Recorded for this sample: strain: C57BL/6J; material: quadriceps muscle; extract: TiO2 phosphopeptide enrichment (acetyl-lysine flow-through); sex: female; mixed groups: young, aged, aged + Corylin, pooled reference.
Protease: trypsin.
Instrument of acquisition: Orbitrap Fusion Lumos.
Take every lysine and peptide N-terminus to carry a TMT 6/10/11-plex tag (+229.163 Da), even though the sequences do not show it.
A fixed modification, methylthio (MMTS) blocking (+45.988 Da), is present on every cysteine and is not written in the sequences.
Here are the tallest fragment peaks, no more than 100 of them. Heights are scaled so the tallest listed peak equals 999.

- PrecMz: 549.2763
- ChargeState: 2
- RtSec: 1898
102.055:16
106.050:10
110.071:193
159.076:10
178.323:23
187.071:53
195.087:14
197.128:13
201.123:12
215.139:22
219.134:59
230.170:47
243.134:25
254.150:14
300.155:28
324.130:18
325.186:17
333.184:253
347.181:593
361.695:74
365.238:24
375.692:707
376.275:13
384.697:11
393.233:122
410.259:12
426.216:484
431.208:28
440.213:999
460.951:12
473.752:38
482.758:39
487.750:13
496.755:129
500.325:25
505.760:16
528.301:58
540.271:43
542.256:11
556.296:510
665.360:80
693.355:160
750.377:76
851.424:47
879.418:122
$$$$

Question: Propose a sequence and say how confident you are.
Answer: YYHGELS
Match confidence: confident

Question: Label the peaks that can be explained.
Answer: y1 +S at 106.050; y2 +L at 219.134; y5 +HGE at 542.256; b1 +Y at 393.233; b2 +Y at 556.296; b3 +H at 693.355; b4 +G at 750.377; b4²⁺ at 375.692; b5 +E at 879.418; b5²⁺ at 440.213; b6²⁺ +L at 496.755; y2-H2O at 201.123; b5-H2O²⁺ at 431.208; b6-H2O²⁺ at 487.750; a1 at 365.238; a2 at 528.301; a3 at 665.360; a5 at 851.424; p-H2O²⁺ at 540.271; internal-GE-CO at 159.076; internal-GE at 187.071; internal-HG at 195.087; internal-EL-CO at 215.139; internal-EL at 243.134; internal-GEL at 300.155; internal-HGE at 324.130; Imm-E at 102.055; Imm-H at 110.071; cleaved tag at 230.170

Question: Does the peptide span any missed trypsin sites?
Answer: Zero.

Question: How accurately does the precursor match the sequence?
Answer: The theoretical value, m/z 549.2769, yields a relative error of -1.1 ppm.

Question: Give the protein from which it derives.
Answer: Cathepsin D (Ctsd, P18242), residues 252 to 258 (not unique: other genes encoding it, 1).

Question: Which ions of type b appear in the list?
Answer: b1, b2, b3, b4, b5 and b6.